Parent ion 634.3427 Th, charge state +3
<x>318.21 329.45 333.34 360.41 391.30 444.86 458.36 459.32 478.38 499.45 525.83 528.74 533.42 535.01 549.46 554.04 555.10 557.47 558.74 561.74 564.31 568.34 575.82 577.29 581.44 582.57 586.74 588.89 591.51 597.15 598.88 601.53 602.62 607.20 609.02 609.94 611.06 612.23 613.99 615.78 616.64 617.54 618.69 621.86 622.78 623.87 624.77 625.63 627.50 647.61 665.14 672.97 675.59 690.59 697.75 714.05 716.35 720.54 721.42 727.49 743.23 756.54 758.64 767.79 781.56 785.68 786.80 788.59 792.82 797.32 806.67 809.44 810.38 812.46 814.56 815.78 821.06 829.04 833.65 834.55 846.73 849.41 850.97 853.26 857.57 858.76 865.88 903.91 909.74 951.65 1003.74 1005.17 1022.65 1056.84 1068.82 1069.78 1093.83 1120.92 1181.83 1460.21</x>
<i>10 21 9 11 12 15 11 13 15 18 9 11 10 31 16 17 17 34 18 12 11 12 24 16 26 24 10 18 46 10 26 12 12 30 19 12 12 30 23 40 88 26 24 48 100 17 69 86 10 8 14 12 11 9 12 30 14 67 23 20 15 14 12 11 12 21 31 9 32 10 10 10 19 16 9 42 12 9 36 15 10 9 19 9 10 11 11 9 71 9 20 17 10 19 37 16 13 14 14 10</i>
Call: NSEGNIAVIGLLYDIGPR, probability 90%
Modifications: none | Molecular formula: C84H137N23O27 | Monoisotopic mass: 1900.0054 Da | Precursor mass error: +0.4 ppm | Share of listed intensity explained: 21% | Bonds covered: 7 of 17 | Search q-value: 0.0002
Identified fragments: 720.54 is y6; 591.51 is b12²⁺; 815.78 is b16²⁺; 1068.82 is b11; 833.65 is y7; 557.47 is y5; 535.01 is b11²⁺; 721.42 is y6 isotope; 329.45 is y3; 1003.74 is y9; 1069.78 is b11 isotope; 478.38 is b10²⁺; 834.55 is y7 isotope; 1181.83 is b12; 672.97 is b13²⁺

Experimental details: organism=Selaginella moellendorffii. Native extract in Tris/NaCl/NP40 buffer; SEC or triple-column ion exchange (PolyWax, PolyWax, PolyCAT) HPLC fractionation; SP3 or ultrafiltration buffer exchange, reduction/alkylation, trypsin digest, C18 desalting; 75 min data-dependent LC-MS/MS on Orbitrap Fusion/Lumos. Peptides were produced with trypsin as the protease. Instrument = Orbitrap Fusion Lumos. The fragment scans are low resolution (about ±0.5 m/z).